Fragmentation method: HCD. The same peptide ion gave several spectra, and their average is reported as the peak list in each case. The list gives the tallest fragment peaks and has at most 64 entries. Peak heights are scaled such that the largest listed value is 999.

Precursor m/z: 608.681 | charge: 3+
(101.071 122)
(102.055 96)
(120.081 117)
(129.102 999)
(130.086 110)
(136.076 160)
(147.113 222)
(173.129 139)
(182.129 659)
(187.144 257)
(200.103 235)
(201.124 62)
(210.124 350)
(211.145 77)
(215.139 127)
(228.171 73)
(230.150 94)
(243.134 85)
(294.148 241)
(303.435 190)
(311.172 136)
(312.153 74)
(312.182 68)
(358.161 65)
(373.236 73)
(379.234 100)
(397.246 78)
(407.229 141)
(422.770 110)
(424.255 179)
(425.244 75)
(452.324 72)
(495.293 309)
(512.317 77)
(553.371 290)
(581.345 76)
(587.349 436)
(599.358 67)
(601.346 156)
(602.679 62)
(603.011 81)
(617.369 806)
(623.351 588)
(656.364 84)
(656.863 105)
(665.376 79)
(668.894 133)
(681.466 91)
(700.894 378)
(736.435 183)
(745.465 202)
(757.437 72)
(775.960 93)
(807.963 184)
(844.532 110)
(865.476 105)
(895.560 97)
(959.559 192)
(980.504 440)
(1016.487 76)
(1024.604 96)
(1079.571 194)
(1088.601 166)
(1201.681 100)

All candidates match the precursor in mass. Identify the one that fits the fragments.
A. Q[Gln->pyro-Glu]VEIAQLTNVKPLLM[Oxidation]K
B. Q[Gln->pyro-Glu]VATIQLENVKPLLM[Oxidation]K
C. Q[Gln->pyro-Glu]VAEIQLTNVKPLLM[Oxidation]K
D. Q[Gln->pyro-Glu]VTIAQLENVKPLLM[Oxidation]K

D, i.e. Q[Gln->pyro-Glu]VTIAQLENVKPLLM[Oxidation]K. Count of matched b and y ions: 10 for A, 10 for B, 10 for C and 12 for D.

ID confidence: 0.99
Peak annotations:
101.071 → Imm-Q
102.055 → Imm-E
129.102 → y1-H2O+
130.086 → y1-NH3+
147.113 → y1+
230.150 → y2-CH4SO+
294.148 → y2+
312.153 → b3+
373.236 → y6++
397.246 → a4+
407.229 → y3+
422.770 → y7++
425.244 → b4+
452.324 → internal KPLL
553.371 → y5-CH4SO+
587.349 → parent-CH4SO+++
602.679 → parent-H2O+++
603.011 → parent-NH3+++
617.369 → y5+
656.364 → y11-NH3++
656.863 → y11-NH3++ isotope
681.466 → y6-CH4SO+
700.894 → b13-NH3++
745.465 → y6+
757.437 → b14-NH3++
844.532 → y7+
980.504 → b9+
1079.571 → b10+